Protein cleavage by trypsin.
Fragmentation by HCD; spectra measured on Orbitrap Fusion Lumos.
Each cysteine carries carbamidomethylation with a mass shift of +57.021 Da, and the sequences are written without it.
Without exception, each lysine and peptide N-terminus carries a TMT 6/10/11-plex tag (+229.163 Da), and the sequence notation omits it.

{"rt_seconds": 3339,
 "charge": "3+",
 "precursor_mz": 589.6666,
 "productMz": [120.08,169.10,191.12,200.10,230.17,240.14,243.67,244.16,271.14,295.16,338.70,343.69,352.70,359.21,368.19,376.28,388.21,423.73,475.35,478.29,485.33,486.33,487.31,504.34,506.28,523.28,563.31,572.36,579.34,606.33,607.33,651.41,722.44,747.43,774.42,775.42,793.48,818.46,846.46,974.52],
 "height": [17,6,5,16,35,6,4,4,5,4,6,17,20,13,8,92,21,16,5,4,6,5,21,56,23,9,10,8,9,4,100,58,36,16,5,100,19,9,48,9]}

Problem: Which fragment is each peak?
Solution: 120.08 [imm. F], 169.10 [int. PA], 200.10 [int. AQ], 230.17 [intact tag], 240.14 [int. PAA], 244.16 [y2-NH3++], 271.14 [int. AAQ], 359.21 [b1], 368.19 [int. PAAQ], 376.28 [y1], 478.29 [a2], 486.33 [y2-H2O], 487.31 [y2-NH3], 504.34 [y2], 506.28 [b2], 579.34 [a3], 607.33 [b3], 651.41 [y3], 722.44 [y4], 747.43 [a5], 775.42 [b5], 793.48 [y5], 818.46 [a6], 846.46 [b6], 974.52 [b7]

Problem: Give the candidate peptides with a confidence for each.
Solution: EFTPAAQAAFQK (confidence 0.99)

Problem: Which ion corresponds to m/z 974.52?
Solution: The identity of the m/z 974.52 peak is b7: the first 7 residues (EFTPAAQ), charge 1+.